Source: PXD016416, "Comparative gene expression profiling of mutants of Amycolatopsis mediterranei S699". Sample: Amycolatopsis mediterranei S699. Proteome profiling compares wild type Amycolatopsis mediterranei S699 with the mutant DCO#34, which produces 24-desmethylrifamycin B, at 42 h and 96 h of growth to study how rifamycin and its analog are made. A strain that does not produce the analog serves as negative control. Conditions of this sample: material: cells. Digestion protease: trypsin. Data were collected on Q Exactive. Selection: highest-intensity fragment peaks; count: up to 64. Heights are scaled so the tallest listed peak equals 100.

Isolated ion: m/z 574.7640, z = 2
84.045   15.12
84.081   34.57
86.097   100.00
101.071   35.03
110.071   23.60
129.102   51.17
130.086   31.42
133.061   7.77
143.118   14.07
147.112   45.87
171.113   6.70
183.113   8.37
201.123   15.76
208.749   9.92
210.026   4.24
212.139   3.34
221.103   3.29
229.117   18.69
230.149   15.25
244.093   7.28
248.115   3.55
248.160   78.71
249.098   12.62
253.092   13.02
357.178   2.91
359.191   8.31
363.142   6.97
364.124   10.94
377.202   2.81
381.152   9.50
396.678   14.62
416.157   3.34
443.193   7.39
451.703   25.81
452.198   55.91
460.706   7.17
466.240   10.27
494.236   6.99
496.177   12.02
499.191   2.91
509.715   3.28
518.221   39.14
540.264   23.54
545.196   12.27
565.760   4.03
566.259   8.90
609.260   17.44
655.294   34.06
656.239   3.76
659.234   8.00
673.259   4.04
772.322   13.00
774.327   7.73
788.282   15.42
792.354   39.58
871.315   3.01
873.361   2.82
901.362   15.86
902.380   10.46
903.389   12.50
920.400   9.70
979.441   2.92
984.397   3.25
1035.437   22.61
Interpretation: IDQHDYETK
Reliability: 99%
Other possibilities: none
Formula: C49H73N13O19
Bond coverage: 8 of 8
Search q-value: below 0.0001
Protein: Translation initiation factor IF-3 (infC, A0A9R0UBG6)
Organism: Amycolatopsis mediterranei
Neutral mass: 1147.513 Da
Stretches of unproven order: none
Fragment assignments: 84.05 imm E-H2O, 84.08 imm K-NH3, 86.10 imm L/I, 101.07 imm Q, 110.07 imm H, 129.10 y1-H2O, 130.09 y1-NH3, 147.11 y1, 201.12 a2, 229.12 b2, 230.15 y2-H2O, 244.09 int. DQ, 248.16 y2, 253.09 int. HD, 357.18 b3, 359.19 y3-H2O, 377.20 y3, 381.15 int. DQH, 396.68 y6^2, 416.16 int. HDY, 451.70 y7-H2O^2, 452.20 y7-NH3^2, 460.71 y7^2, 466.24 a4, 494.24 b4, 496.18 int. DQHD, 518.22 y8^2, 540.26 y4, 545.20 int. HDYE, 565.76 precursor-H2O^2, 609.26 b5, 655.29 y5, 772.32 b6, 792.35 y6, 901.36 b7, 903.39 y7-NH3, 920.40 y7, 984.40 b8-H2O, 1035.44 y8